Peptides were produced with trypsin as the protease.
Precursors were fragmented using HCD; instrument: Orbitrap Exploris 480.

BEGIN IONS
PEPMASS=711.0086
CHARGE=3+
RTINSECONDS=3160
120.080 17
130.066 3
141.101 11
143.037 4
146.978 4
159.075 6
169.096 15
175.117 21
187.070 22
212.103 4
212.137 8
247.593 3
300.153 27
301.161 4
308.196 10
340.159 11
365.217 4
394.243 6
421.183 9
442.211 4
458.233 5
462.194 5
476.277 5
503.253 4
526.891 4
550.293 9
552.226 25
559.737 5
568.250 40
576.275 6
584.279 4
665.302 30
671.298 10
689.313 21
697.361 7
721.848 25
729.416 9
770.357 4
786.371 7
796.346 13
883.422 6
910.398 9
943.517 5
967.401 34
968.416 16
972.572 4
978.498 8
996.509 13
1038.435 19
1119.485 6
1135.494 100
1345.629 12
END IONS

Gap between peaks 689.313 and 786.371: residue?
The difference is 97.058, which corresponds to proline (P), residue mass 97.053.

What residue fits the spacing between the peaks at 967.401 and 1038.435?
The gap comes to 71.034. The residue that fits is alanine (A), residue mass 71.037.

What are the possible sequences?
1. GELFGAGGPPLPAGNMLMMDR | 99%

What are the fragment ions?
{"175.117": "y(1)", "421.183": "y(3)", "552.226": "y(4)", "665.302": "y(5)", "796.346": "y(6)", "910.398": "y(7)", "967.401": "y(8)", "1038.435": "y(9)", "1135.494": "y(10)", "568.250": "y(10)²⁺", "1345.629": "y(12)", "721.848": "y(13)²⁺", "187.070": "b(2)", "300.153": "b(3)", "689.313": "b(8)", "786.371": "b(9)", "883.422": "b(10)", "996.509": "b(11)", "559.737": "y(10)-NH3²⁺", "770.357": "y(15)-NH3²⁺", "671.298": "b(8)-H2O", "978.498": "b(11)-H2O", "159.075": "a(2)", "141.101": "int(PA-CO)", "169.096": "int(PA)", "212.103": "int(GGP)", "308.196": "int(PPL)", "340.159": "int(PAGN)", "365.217": "int(GPPL)", "550.293": "int(PLPAGN)", "584.279": "int(PAGNML)", "120.080": "imm. F"}